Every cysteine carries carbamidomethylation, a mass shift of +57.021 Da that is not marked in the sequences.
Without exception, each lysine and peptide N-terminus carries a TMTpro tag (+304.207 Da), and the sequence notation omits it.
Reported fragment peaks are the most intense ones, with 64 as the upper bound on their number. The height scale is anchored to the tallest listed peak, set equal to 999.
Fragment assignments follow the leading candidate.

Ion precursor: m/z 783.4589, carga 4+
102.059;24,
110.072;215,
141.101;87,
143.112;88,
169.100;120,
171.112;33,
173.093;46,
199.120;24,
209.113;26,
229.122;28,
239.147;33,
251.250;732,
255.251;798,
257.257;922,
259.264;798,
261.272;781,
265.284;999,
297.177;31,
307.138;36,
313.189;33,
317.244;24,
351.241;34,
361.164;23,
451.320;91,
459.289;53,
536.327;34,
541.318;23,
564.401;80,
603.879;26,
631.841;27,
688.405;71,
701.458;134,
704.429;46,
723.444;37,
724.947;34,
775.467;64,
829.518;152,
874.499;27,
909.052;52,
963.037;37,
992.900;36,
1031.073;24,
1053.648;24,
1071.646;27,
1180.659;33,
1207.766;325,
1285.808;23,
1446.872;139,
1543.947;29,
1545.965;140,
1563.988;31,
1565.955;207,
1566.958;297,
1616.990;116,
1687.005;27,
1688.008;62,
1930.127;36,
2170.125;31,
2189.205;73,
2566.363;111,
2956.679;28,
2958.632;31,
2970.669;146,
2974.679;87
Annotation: y_1 at 451.320, y_2 at 564.401, y_3 at 701.458, y_3^2 at 351.241, y_5 at 829.518, y_7 at 1071.646, y_7^2 at 536.327, b_4 at 704.429, b_5 at 775.467, b_6 at 1207.766, b_9 at 1446.872, b_10 at 1545.965, b_11 at 1616.990, b_12 at 1688.008, b_13^2 at 909.052, b_16 at 2189.205, y_7-H2O at 1053.648, AAVA internal at 313.189, imm H at 110.072
Top hit: LASQAKPAAVAAENEEIGAHIK (confidence 0.99)
Modifications: only the fixed ones
Cleavages seen: 14 of 21
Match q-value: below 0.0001
Protein: Talin 1 (Tln1, A0A8C2QN44)
Taxon: Cricetulus griseus
Measured neutral mass: 3129.806 Da

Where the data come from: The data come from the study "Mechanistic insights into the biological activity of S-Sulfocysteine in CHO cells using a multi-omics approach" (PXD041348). organism=Cricetulus griseus. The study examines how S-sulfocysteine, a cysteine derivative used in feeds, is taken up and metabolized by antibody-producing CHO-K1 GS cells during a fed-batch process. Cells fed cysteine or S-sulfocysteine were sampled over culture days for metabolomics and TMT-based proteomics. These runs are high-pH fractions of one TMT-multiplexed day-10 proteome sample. Conditions of this sample: run type: fraction series; strain: CHO-K1 GS; material: cells; extract: tryptic peptides, high pH reversed-phase fraction; fraction: fraction 3. The proteins were cleaved with trypsin. Data were collected on timsTOF Pro.